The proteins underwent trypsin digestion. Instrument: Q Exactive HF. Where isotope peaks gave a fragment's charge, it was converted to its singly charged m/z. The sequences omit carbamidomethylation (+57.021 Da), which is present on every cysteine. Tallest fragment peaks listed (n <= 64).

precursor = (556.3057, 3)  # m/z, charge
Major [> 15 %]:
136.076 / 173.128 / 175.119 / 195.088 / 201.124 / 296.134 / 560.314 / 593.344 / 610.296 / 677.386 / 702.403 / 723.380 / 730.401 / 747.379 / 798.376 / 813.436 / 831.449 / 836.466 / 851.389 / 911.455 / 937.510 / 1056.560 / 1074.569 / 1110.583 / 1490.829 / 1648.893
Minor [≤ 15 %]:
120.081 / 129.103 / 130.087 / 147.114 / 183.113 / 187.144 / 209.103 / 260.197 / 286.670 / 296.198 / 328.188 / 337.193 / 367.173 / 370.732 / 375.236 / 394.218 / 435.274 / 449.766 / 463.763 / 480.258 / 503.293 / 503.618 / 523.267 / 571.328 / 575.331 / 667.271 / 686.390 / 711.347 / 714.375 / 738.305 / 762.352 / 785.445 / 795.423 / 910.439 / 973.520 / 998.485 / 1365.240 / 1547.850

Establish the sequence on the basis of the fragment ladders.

The precursor ion at m/z 556.3057 carries charge 3+, so its neutral mass is 1665.895 Da.

From the C-terminus, the y series, with water plus one proton (19.018) as its origin:
y1 175.119: +156.101 = R
y3 375.236: +200.117 = tentatively L/I + S, or T + V, order unknown
y4 503.293: +128.057 = Q
y5 560.314: +57.021 = G
y6 723.380: +163.066 = Y
y7 836.466: +113.086 = L/I
y8 937.510: +101.044 = T
y9 1074.569: +137.059 = H
Delta mass, final y ion to intact peptide (MH+): 592.33 = a stretch that the mass alone does not identify

b series read N-terminus first; origin at a proton (1.007):
b? 296.134: +295.127 = a stretch that the mass alone does not identify
b? 367.173: +71.039 = A
b? 480.258: +113.085 = L/I
b? 593.344: +113.086 = L/I
b? 730.401: +137.057 = H
b? 831.449: +101.048 = T

Result: [295.127 Da]ALLHTLYGQ[200.117 Da]R, incomplete where a mass is shown. Any L could be I.

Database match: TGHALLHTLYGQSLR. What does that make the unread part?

TGH accounts for the 295.127 gap (calc. 295.128).
SL accounts for the 200.117 gap (calc. 200.116).
Its calculated mass is 1665.895 Da, and the precursor gives 1665.895.

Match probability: 99%
Fragment annotation: 175.119 y1, 375.236 y3, 503.293 y4, 560.314 y5, 723.380 y6, 836.466 y7, 937.510 y8, 1074.569 y9, 686.390 y12(2+), 503.618 y13(3+), 296.134 b3, 367.173 b4, 480.258 b5, 593.344 b6, 730.401 b7, 831.449 b8, 1056.560 y9-H2O, 677.386 y12-H2O(2+), 1490.829 y13-H2O, 1547.850 y14-H2O, 575.331 b6-H2O, 813.436 b8-H2O, 463.763 b9-H2O(2+), 702.403 a7, 173.128 internal SL-CO, 183.113 internal SL-H2O, 195.088 internal GH, 201.124 internal SL, 209.103 internal HA, 435.274 internal HALL, 136.076 imm(Y)